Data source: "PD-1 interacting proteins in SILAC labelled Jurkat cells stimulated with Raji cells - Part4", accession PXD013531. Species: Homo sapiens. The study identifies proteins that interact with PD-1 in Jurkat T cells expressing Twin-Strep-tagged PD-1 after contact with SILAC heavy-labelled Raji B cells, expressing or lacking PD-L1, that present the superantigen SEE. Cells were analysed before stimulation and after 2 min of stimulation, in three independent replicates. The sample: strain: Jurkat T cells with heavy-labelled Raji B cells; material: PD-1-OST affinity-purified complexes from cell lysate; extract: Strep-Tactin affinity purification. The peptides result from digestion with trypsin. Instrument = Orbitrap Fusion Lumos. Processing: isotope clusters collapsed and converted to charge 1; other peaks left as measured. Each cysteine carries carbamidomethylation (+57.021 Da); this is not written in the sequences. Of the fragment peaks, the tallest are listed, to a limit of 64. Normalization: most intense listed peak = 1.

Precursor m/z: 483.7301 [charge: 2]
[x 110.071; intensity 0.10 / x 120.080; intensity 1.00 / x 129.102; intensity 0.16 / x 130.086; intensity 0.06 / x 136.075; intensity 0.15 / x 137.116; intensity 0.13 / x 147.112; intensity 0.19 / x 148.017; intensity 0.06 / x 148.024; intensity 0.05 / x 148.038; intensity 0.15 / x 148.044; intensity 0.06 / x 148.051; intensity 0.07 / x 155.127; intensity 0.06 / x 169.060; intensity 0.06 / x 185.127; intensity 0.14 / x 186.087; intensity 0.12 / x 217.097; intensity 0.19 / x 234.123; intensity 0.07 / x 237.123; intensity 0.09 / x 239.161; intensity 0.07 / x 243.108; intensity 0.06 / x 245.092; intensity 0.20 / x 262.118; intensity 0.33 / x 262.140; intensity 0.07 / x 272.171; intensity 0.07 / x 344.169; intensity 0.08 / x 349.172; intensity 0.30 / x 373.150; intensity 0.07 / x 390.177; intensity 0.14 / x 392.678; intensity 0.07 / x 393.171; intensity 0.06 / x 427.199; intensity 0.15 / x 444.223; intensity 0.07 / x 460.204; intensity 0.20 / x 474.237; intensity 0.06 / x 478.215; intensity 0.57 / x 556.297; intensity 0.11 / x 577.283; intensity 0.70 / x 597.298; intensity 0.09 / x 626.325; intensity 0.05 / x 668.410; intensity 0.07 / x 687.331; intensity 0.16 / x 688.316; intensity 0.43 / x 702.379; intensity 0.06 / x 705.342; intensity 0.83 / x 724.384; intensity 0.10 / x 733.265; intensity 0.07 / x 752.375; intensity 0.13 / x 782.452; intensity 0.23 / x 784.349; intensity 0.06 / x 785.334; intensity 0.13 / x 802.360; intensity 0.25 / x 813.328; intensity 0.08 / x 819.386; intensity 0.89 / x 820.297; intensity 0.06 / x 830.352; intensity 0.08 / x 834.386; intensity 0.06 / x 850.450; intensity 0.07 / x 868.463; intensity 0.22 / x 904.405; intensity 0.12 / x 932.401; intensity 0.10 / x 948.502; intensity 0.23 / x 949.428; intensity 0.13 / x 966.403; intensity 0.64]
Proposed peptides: {"FNQVESDK": "99%"}
Formula: C41H63N11O16
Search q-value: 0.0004
Source protein: Polypeptide N-acetylgalactosaminyltransferase 2 (GALNT2, Q10471)
Species: Homo sapiens
Observed mass: 965.446 Da
Residues the ladder does not order: none
Ions assigned:
immonium F	120.080
y1-H2O	129.102
y1-NH3	130.086
y1	147.112
a2	234.123
int. NQ	243.108
b2-NH3	245.092
b2	262.118
y2	262.140
y6-H2O++	344.169
y3	349.172
b3-NH3	373.150
b3	390.177
y4-H2O	460.204
y4	478.215
y5	577.283
y6-H2O	687.331
y6-NH3	688.316
y6	705.342
y7-NH3	802.360
y7	819.386